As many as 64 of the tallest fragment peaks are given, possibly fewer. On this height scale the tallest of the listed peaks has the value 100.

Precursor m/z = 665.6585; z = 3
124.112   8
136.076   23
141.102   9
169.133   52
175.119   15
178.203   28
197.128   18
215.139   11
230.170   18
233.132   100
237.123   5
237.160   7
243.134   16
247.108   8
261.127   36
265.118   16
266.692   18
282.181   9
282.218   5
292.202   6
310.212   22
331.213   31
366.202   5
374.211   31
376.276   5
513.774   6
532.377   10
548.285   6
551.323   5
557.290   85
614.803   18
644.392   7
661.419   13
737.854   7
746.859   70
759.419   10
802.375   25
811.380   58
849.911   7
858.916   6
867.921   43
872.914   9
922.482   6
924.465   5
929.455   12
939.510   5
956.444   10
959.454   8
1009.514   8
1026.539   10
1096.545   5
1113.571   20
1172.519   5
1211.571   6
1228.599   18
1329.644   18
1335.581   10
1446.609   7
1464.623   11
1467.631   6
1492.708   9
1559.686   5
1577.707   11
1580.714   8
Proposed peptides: {"M(ox)LLEYTDSSYDEK(tmt)R": "99%"}
Chemical formula: C83[13C]4H136N19[15N]O31S; Mass error: +1.6 ppm; Cleavages seen: 12 of 13; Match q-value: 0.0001; Protein: Glutathione S-transferase Mu 1 (Gstm1, P10649); Observed mass: 1993.954 Da; Order not shown by the fragments: Y10-D11
Peak annotations:
y1	175.119
y2	532.377
y2^2	266.692
y3	661.419
y3^2	331.213
y5	939.510
y6	1026.539
y6^2	513.774
y7	1113.571
y7^2	557.290
y8	1228.599
y8^2	614.803
y9	1329.644
y10	1492.708
y10^2	746.859
y11^2	811.380
y12^2	867.921
y13^2	924.465
b2	261.127
b3	374.211
y3-NH3	644.392
y4-NH3	759.419
y5-NH3	922.482
y6-NH3	1009.514
y7-NH3	1096.545
y7-H2O^2	548.285
y8-NH3	1211.571
y10-H2O^2	737.854
y11-H2O^2	802.375
y12-H2O^2	858.916
b2-CH4SO	197.128
b3-CH4SO	310.212
a2	233.132
int. LE-CO	215.139
int. YT-CO	237.123
int. LE	243.134
int. YT-H2O	247.108
int. YT	265.118
imm. Y	136.076
tag ion	230.170

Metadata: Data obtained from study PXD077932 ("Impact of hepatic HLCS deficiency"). The material is from Mus musculus. Recorded for this sample: run type: fraction series; material: liver; genotype: Hlcs floxed; time: 24 h fasted; tmt mix: eGFP-injected control and iCre-injected Hlcs liver knockout; fraction: 9. Digest: trypsin. Spectra were recorded on Orbitrap Fusion Lumos using HCD fragmentation.